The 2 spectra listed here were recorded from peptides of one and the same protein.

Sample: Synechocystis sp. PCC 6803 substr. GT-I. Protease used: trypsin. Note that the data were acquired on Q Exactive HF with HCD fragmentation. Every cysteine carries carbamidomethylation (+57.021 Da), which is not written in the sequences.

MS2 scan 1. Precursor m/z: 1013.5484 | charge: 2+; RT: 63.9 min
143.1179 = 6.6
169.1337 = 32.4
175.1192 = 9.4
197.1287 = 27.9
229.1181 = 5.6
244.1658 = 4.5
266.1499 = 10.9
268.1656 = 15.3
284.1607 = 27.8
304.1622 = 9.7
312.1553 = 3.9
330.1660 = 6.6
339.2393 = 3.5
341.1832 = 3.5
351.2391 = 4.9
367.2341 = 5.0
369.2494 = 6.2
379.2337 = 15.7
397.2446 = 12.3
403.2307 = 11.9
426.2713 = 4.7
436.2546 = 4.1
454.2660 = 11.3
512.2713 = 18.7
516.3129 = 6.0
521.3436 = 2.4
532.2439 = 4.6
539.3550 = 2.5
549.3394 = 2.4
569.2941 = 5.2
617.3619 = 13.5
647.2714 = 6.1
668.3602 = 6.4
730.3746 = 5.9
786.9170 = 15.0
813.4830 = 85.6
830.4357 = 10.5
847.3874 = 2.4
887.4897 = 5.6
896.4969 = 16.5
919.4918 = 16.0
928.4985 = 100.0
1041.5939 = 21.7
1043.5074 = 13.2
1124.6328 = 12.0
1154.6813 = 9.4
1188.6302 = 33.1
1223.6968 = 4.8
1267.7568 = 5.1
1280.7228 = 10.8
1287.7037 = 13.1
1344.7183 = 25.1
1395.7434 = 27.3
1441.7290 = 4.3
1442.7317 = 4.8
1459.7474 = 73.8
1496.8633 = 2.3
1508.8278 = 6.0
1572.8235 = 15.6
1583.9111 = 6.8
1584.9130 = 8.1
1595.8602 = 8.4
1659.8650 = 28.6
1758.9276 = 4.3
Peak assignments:
813.4830: y7
1459.7474: y13
1188.6302: y10
169.1337: int(PV-CO)
1659.8650: y15
197.1287: int(PV)
284.1607: int(PVS)
1395.7434: y13-CH4SO
1344.7183: y12
1041.5939: y9
512.2713: int(PVSLN(deam))
919.4918: y17-H2O 2+
1572.8235: y14
268.1656: b3
786.9170: y14 2+
617.3619: y5
1287.7037: y11
397.2446: int(IPVS)
1124.6328: y10-CH4SO
403.2307: y3
454.2660: b5
266.1499: int(PVS-H2O)
1280.7228: y12-CH4SO
830.4357: y15 2+
304.1622: y2
175.1192: y1
1595.8602: y15-CH4SO
143.1179: a2
1508.8278: y14-CH4SO
516.3129: y4
730.3746: y13 2+
229.1181: int(LN(deam))
569.2941: int(PVSLN(deam)G)
367.2341: b4
1442.7317: y13-NH3
1223.6968: y11-CH4SO
426.2713: a5
1758.9276: y16
1441.7290: y13-H2O
436.2546: b5-H2O
312.1553: int(DPV)
339.2393: a4
549.3394: b6-H2O
Rank 1: GIPVSLN(deam)GVM(ox)LDPVTLVER
Match confidence: very high

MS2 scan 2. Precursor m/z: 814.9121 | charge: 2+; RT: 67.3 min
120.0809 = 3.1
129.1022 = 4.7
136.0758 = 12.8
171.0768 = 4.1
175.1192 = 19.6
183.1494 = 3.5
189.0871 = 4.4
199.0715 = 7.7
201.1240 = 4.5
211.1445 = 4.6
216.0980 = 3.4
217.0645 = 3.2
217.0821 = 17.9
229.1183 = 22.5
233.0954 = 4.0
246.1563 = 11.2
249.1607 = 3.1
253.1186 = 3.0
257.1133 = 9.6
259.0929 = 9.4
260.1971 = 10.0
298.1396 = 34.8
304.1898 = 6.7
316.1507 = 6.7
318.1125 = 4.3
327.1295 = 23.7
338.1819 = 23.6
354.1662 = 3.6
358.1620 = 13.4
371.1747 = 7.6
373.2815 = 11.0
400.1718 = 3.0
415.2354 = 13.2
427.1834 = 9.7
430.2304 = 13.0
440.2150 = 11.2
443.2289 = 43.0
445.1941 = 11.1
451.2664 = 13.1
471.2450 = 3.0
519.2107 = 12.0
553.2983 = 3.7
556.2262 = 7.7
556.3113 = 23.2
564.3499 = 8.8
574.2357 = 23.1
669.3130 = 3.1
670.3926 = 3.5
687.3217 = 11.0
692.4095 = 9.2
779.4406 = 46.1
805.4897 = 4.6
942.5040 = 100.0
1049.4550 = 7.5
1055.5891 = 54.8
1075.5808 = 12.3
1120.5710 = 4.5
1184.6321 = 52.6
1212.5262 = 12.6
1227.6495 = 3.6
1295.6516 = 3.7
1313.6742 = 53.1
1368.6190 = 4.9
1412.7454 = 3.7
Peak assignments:
942.5040: y7
1055.5891: y8
1313.6742: y10
1184.6321: y9
779.4406: y6
298.1396: b3-H2O
338.1819: y2
574.2357: b5
229.1183: int(VE)
175.1192: y1
217.0821: b2
358.1620: int(VEE)
451.2664: y3
136.0758: Imm-Y
445.1941: b4
687.3217: b6
427.1834: b4-H2O
259.0929: int(EE)
692.4095: y5
564.3499: y4
199.0715: b2-H2O
556.2262: b5-H2O
316.1507: b3
201.1240: int(TV)
189.0871: a2
1412.7454: y11
216.0980: int(SQ)
669.3130: b6-H2O
471.2450: int(VEEI)
Rank 1: N(deam)TVEEIYSQLIYR
Match confidence: very high

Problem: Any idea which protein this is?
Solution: Argininosuccinate synthase (argG, P77973).

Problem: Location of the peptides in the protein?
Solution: GIPVSLNGVMLDPVTLVER (227-245), NTVEEIYSQLIYR (303-315).

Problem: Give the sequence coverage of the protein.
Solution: 32 of 400 residues covered (8%).